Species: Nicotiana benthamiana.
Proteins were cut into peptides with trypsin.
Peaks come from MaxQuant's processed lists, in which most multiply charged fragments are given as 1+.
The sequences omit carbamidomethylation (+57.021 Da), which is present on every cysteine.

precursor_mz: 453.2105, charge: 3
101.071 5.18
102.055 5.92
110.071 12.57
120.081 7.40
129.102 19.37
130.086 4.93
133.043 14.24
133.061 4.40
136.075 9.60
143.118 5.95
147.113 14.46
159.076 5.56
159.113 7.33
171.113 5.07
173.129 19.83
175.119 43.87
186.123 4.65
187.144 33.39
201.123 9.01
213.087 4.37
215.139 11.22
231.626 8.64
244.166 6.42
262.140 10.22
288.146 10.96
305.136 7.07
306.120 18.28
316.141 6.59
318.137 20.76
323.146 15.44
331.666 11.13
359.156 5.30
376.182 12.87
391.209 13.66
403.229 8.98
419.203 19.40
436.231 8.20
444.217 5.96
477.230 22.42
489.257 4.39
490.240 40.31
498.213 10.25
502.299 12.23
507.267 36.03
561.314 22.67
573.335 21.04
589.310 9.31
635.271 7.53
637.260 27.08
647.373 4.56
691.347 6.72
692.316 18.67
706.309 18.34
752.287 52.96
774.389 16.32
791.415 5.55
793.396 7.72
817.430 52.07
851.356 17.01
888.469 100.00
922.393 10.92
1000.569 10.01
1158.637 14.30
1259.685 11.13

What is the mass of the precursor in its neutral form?
The expression (m/z − 1.00728) × 3 evaluates to 1356.610 Da.

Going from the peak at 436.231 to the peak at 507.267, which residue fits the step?
The spacing of 71.036 matches alanine (A), whose residue mass is 71.037.

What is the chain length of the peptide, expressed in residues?
12 amino acid residues.

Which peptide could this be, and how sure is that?
1. QGHIAVDCTNDK (99%)

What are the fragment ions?
y1 +K (147.113) | y2 +D (262.140) | y3 +N (376.182) | y4 +T (477.230) | y5 +C (637.260) | y6 +D (752.287) | y7 +V (851.356) | y8 +A (922.393) | b3 +QGH (323.146) | b4 +I (436.231) | b5 +A (507.267) | y1-H2O (129.102) | y1-NH3 (130.086) | y3-NH3 (359.156) | b3-H2O (305.136) | b3-NH3 (306.120) | b4-NH3 (419.203) | b5-H2O (489.257) | b5-NH3 (490.240) | b6-NH3 (589.310) | a1 (101.071) | imm. H (110.071) | imm. C(cam) (133.043)

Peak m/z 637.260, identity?
The signal at m/z 637.260 corresponds to y5, namely the last 5 residues (CTNDK), charge 1+.

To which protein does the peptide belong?
Zinc finger protein GIS2-like isoform X1 (LOC104228369, A0A1U7WY08, Nicotiana sylvestris), residues 143 to 154 (other genes whose proteins hold it: 2).

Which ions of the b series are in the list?
b3, b4 and b5.

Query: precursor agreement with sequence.
Calculated m/z 453.2103 implies an error of +0.3 ppm.